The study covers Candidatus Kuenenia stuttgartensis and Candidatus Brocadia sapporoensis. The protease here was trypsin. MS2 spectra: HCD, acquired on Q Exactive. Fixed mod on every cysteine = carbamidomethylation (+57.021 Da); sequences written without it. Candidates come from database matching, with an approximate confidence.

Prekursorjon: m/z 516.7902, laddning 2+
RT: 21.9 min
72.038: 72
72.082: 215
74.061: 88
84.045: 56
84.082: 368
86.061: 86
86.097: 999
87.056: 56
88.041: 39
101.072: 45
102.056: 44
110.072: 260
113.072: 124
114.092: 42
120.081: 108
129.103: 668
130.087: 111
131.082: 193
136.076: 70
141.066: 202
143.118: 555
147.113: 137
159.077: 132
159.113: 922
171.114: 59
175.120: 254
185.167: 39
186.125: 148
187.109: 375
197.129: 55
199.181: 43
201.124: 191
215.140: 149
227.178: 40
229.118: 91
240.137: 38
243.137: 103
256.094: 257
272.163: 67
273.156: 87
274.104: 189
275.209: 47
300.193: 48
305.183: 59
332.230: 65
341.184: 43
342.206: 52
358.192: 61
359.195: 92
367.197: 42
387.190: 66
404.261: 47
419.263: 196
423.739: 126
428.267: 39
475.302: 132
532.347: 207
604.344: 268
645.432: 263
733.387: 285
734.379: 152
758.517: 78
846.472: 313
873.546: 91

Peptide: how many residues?
It has 9 residues.

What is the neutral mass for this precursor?
A neutral mass of 1031.566 Da follows from (m/z − 1.00728) × 2.

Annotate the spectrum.
* 72.082 = Imm-V
* 74.061 = Imm-T
* 84.045 = Imm-E-H2O
* 84.082 = Imm-K-NH3
* 86.097 = Imm-L/I
* 102.056 = Imm-E
* 159.113 = a2
* 175.120 = y1
* 187.109 = b2
* 300.193 = b3
* 342.206 = internal-VLE
* 358.192 = y6-H2O^2
* 367.197 = y6^2
* 404.261 = y3
* 423.739 = y7^2
* 475.302 = y4
* 604.344 = y5
* 733.387 = y6
* 846.472 = y7

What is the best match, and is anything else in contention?
* SVLEEATKR (confidence 0.99)
Another precursor seems to contribute: GTDILLSGKK/2 at m/z 516.31, with y1 147.113, b2 159.077, b3 274.104, y2 275.209, y3 332.230, b4 387.190, y4 419.263, y5 532.347, y6 645.432, y7 758.517, y8 873.546